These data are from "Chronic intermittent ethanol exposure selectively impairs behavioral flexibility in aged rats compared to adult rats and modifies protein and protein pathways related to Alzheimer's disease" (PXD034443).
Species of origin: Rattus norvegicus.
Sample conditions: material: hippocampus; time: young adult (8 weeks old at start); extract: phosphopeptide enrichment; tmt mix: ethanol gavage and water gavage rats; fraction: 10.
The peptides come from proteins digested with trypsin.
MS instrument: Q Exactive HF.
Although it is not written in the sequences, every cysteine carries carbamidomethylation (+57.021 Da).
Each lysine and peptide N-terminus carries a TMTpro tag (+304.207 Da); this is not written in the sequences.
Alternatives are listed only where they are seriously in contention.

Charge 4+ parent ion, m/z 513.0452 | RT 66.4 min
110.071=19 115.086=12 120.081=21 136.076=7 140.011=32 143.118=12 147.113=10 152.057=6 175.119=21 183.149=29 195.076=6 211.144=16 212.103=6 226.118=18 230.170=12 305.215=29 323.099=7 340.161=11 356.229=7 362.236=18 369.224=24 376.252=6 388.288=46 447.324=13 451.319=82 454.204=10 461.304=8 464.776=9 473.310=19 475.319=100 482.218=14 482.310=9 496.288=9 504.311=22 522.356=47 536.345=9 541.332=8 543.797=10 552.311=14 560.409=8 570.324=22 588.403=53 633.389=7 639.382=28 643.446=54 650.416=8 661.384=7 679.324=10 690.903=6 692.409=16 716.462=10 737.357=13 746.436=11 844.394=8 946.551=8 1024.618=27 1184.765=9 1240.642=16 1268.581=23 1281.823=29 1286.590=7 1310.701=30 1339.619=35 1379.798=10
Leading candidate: GLLQTEPQNNQAK, almost certain, 99%
Mods: only the fixed ones
Precursor error: +0.3 ppm
Share of listed intensity explained: 35%
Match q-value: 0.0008
Species: Rattus norvegicus
Order taken from the database: T5-E6, P7-N10
Fragment annotation:
- b(2), 475.32
- y(1), 451.32
- b(3), 588.40
- y(2), 522.36
- whole tag, 305.22
- b(1), 362.24
- y(7)(2+), 552.31
- a(2), 447.32
- PQN internal, 340.16
- b(4), 716.46
- y(7)-NH3(2+), 543.80
- PQNN internal, 454.20
- a(3), 560.41
- y(3), 650.42
- b(6), 946.55
- y(3)-NH3, 633.39